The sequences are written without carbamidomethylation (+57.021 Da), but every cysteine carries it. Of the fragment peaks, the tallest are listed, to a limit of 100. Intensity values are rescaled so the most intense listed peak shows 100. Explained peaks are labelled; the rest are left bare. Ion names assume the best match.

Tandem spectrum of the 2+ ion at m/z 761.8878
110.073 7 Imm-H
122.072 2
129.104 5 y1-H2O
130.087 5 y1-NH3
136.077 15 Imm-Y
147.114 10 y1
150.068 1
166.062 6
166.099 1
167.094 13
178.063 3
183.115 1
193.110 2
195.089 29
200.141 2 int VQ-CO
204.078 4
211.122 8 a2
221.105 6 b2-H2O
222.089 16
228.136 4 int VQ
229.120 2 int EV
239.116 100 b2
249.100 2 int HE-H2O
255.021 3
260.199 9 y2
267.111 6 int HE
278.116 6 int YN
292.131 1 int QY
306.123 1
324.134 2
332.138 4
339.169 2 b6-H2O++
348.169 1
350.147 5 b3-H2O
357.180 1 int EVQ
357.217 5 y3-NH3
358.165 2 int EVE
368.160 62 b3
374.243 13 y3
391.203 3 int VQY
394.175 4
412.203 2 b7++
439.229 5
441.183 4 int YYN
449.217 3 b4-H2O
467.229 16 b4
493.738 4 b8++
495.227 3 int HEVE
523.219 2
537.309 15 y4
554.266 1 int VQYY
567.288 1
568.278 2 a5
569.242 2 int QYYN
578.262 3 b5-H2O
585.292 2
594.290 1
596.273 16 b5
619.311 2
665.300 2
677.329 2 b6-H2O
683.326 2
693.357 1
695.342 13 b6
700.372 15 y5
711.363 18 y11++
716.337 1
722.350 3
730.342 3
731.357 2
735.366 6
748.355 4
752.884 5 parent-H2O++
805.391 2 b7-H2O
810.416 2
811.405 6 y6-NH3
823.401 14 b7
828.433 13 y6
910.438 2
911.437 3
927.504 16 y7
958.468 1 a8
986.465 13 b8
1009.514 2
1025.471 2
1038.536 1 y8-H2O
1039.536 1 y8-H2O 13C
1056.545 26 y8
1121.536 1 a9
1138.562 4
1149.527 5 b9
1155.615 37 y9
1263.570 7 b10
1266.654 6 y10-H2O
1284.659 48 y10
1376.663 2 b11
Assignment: THEVEVQYYNIK
Confidence: 99%
Alternatives: -
Monoisotopic mass: 1521.7464 Da
Backbone bonds with an ion: 11 of 11
Order not shown by the fragments: none

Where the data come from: Sample from Homo sapiens. The experiment used HCD for fragmentation.